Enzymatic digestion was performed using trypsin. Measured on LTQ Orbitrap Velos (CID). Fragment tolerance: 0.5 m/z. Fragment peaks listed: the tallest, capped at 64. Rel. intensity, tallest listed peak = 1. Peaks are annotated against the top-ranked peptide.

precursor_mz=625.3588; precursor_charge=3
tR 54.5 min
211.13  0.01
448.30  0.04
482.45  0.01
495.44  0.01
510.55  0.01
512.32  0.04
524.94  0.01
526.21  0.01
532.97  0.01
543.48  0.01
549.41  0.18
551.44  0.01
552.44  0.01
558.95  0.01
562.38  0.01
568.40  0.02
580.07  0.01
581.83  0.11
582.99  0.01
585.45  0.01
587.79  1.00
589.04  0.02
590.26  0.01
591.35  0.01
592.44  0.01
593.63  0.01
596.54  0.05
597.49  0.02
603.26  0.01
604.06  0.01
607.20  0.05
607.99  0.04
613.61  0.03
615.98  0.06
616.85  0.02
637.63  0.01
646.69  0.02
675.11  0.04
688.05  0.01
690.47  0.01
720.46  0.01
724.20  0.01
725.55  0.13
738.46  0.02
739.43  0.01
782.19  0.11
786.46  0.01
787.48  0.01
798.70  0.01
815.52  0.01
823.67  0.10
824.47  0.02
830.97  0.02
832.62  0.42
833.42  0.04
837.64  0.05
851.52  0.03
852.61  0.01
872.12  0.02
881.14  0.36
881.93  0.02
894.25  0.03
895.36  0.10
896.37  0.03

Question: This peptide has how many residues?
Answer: 17 residues in total.

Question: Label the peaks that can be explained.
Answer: {"y8": 895.36, "y8^2": 448.30, "y9^2 +K": 512.32, "y12^2 +IVI": 675.11, "y13^2 +T": 725.55, "y14^2 +L": 782.19, "y15^2 +T": 832.62, "y16^2 +P": 881.14, "y16^3": 587.79, "b7": 738.46, "b8 +I": 851.52, "y15-18^2": 823.67, "y15-18^3": 549.41, "y16-18^2": 872.12, "y16-18^3": 581.83, "b7+i": 739.43, "b8+i": 852.61, "y8+i": 896.37}

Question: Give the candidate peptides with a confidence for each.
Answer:
1) IPTLTIVIKPTDNASYK (confidence 99%)